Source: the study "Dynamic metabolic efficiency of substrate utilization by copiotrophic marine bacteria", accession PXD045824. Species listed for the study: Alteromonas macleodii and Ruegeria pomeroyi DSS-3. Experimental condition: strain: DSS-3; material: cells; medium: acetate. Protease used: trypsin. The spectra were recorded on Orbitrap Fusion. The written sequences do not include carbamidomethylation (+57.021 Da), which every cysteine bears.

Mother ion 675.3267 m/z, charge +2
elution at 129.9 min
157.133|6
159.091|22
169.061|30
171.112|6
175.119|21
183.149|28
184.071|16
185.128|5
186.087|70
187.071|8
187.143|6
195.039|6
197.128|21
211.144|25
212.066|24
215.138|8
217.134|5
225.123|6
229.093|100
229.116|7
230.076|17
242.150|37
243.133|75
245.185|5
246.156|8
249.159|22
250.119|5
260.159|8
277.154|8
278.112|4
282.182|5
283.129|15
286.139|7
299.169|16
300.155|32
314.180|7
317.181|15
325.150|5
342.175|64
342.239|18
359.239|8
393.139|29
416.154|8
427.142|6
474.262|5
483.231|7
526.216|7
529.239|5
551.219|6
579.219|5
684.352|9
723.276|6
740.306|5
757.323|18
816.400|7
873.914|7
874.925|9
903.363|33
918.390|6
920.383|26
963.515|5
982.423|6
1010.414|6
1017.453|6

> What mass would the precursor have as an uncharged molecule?
Neutral mass: 1348.639 Da; formula: (m/z − 1.00728) × 2.

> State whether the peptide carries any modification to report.
The answer is no.

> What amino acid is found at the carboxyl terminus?
It is leucine or isoleucine (L/I).

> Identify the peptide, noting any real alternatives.
NNLWDNYLGQL (secure, 99%)

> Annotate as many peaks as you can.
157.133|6 [none]
159.091|22 [W immonium]
169.061|30 [none]
171.112|6 [int(LG)]
175.119|21 [none]
183.149|28 [none]
184.071|16 [none]
185.128|5 [none]
186.087|70 [int(GQ)]
187.071|8 [none]
187.143|6 [none]
195.039|6 [none]
197.128|21 [none]
211.144|25 [none]
212.066|24 [b2-NH3+]
215.138|8 [none]
217.134|5 [none]
225.123|6 [none]
229.093|100 [b2+]
229.116|7 [none]
230.076|17 [int(DN)]
242.150|37 [y2-H2O+]
243.133|75 [y2-NH3+]
245.185|5 [none]
246.156|8 [none]
249.159|22 [int(YL-CO)]
250.119|5 [int(NY-CO)]
260.159|8 [y2+]
277.154|8 [int(YL)]
278.112|4 [int(NY)]
282.182|5 [none]
283.129|15 [none]
286.139|7 [none]
299.169|16 [y3-H2O+]
300.155|32 [y3-NH3+]
314.180|7 [a3+]
317.181|15 [y3+]
325.150|5 [b3-NH3+]
342.175|64 [b3+]
342.239|18 [none]
359.239|8 [none]
393.139|29 [int(DNY)]
416.154|8 [int(WDN)]
427.142|6 [none]
474.262|5 [none]
483.231|7 [none]
526.216|7 [none]
529.239|5 [int(NLWD)]
551.219|6 [none]
579.219|5 [int(WDNY)]
684.352|9 [none]
723.276|6 [none]
740.306|5 [none]
757.323|18 [b6+]
816.400|7 [none]
873.914|7 [none]
874.925|9 [none]
903.363|33 [b7-NH3+]
918.390|6 [none]
920.383|26 [b7+]
963.515|5 [none]
982.423|6 [none]
1010.414|6 [none]
1017.453|6 [none]

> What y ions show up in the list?
y2 and y3.